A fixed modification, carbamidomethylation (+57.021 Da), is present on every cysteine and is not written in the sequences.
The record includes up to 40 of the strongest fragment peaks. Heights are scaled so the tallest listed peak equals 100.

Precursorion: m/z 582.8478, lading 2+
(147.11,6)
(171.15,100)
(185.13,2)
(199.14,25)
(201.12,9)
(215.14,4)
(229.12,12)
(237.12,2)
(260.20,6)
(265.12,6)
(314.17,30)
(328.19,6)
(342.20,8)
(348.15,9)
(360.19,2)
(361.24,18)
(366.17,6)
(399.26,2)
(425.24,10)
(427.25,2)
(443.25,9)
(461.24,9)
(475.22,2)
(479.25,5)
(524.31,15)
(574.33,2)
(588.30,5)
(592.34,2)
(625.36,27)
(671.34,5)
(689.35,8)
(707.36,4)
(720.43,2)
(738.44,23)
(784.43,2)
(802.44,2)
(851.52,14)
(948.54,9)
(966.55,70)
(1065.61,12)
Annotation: y1 147.11, y2 260.20, y3 361.24, y4 524.31, y5 625.36, y6 738.44, y7 851.52, y8 966.55, y9 1065.61, b2 199.14, b3 314.17, b4 427.25, y6-H2O 720.43, y8-H2O 948.54, a2 171.15, a4 399.26, int DL-CO 201.12, int LT 215.14, int DL 229.12, int TY-CO 237.12, int TY 265.12, int VDL 328.19, int DLL 342.20, int DLLT 443.25, int LTYT 479.25
Interpretation: VVDLLTYTIK
Estimated confidence: confident, 99%
Other contenders: none
Modified residues: none | Chemical formula: C55H93N11O16 | Error: +0.7 ppm | Explained intensity: 86% | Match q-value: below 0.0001 | Measured neutral mass: 1163.681 Da

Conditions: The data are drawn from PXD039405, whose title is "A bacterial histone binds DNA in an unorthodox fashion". Sample details: organism: Bdellovibrio bacteriovorus; material: cells; extract: whole cell extract; method: Q Exactive, HCD, 120 min gradient. Digestion was done with trypsin. Acquired with HCD fragmentation.